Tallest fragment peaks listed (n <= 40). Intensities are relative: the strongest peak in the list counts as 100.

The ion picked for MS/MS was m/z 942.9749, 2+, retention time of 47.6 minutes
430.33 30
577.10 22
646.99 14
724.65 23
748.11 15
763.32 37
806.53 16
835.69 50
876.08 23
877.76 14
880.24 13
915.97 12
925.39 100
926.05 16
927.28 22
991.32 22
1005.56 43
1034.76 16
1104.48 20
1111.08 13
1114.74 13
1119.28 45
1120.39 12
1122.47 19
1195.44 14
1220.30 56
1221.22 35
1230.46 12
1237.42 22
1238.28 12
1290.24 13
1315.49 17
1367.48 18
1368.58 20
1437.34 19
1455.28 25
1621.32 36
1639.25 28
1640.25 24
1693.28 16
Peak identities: 577.10 = y5 | 763.32 = y7 | 876.08 = y8 | 1005.56 = y9 | 1119.28 = y10 | 1220.30 = y11 | 1367.48 = y12 | 835.69 = y15++ | 880.24 = b8 | 1122.47 = b10 | 1237.42 = b11 | 1455.28 = b13 | 646.99 = b6-H2O | 748.11 = b7-H2O | 991.32 = b9-H2O | 1104.48 = b10-H2O | 1437.34 = b13-H2O or y13-NH3 | 1120.39 = y10 13C | 1221.22 = y11 13C | 1238.28 = b11 13C
Peptide: LTESSFTNELDAFAIAR
P(correct): 99%
Formula: C83H129N21O29
Theoretical neutral mass: 1883.9265 Da
Precursor mass error: +4.6 ppm
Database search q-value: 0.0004
Species: Trichococcus patagoniensis
Neutral mass: 1883.935 Da

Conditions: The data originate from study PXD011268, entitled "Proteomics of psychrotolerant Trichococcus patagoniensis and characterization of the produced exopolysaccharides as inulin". This sample is of Trichococcus patagoniensis origin. The sample: strain: DSM 18806T; material: cells; treatment: growth at 30 °C; extract: French press lysate, in-gel tryptic digest; fraction: gel slice c. The proteins had been digested by trypsin. How were the spectra acquired? On LTQ Orbitrap, using CID. Expect fragment mass errors of up to 0.5 m/z.